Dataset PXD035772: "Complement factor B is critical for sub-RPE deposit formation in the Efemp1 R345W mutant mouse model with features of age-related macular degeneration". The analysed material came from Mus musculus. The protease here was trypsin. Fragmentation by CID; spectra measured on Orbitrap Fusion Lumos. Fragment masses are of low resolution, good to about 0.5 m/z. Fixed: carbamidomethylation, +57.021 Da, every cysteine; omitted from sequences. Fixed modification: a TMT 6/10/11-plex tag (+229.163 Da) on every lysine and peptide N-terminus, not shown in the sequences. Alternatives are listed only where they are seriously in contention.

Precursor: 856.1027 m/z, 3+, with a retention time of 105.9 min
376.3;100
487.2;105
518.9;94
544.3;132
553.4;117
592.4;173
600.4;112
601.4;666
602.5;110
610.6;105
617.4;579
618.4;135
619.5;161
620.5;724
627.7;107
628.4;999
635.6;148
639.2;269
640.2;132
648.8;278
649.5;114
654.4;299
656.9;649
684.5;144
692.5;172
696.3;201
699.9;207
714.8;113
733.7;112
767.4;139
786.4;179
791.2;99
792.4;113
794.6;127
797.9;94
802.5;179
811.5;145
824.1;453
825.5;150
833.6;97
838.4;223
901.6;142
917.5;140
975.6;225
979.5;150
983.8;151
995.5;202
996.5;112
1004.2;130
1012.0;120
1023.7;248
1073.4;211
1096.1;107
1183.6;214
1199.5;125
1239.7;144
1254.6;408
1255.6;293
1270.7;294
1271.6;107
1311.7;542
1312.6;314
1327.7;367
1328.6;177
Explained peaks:
- y1, 376.3
- y4, 617.4
- y6, 802.5
- y7, 917.5
- y11, 1255.6
- y12++, 656.9
- y13++, 692.5
- y15++, 794.6
- y20++, 1012.0
- b3, 487.2
- b4, 544.3
- b7, 811.5
- b9, 979.5
- b11, 1183.6
- b12, 1254.6
- b13, 1311.7
- b17++, 825.5
- b20++, 975.6
- b23++, 1096.1
- y4-NH3, 600.4
- y4 isotope, 618.4
Call: GEAGPP[Oxidation]GPAGFAGPP[Oxidation]GADGQP[Oxidation]GAK
Certainty: moderate
Measured neutral mass: 2565.286 Da